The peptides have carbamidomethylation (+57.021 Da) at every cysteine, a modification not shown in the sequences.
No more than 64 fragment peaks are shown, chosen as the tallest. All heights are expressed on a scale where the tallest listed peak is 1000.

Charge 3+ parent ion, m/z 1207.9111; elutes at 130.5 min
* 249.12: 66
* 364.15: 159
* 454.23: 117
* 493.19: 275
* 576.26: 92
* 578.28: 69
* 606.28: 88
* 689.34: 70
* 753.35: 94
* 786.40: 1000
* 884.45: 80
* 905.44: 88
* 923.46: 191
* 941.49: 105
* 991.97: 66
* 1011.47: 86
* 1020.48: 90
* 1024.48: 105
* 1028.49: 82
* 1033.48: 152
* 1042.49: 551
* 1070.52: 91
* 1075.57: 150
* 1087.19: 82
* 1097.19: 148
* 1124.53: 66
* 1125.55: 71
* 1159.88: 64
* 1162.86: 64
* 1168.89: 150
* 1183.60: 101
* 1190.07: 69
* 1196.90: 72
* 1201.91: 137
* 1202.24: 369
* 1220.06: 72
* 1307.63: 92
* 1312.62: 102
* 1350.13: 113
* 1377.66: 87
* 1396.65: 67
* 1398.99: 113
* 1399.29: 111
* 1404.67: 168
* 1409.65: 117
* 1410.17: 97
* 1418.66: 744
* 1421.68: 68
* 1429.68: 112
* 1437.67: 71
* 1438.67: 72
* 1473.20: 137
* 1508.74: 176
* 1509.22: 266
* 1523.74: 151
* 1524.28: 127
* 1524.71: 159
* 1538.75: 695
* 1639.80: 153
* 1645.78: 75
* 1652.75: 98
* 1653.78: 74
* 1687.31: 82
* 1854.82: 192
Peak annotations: 576.26 (y6), 689.34 (y7), 786.40 (y8), 923.46 (y9), 1070.52 (y10), 1183.60 (y11), 1538.75 (y14), 1639.80 (y15), 884.45 (y16 2+), 1429.68 (y27 2+), 1473.20 (y28 2+), 1508.74 (y29 2+), 1687.31 (y32 2+), 249.12 (b2), 364.15 (b3), 493.19 (b4), 606.28 (b5), 1124.53 (b10), 1437.67 (b14), 1524.71 (b15), 1652.75 (b16), 1854.82 (b18), 991.97 (b19 2+), 1042.49 (b20 2+), 1220.06 (b23 2+), 1350.13 (b25 2+), 1418.66 (b26 2+), 1523.74 (b28 2+), 905.44 (y9-H2O), 1033.48 (b20-H2O 2+), 1409.65 (b26-H2O 2+), 578.28 (a5), 1201.91 (precursor-H2O 3+), 1202.24 (precursor-NH3 3+), 454.23 (int(PLGAD)), 753.35 (int(PEELFH)), 1438.67 (b14 M+1)
Top candidate: TFDEIASGFRQGGASQSDKTPEELFHPLGADSQV (firm)
Mods: none
Formula: C157H237N43O56
Error: +2.6 ppm
Cleavages seen: 19 of 33
Order not shown by the fragments: T1-F2, G8-R10, Q11-A14, S17-D18, P21-E23, G29-V34

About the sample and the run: Species in the dataset: Homo sapiens and Mus musculus. Peptides were generated by digestion with trypsin. MS/MS acquired on Q Exactive.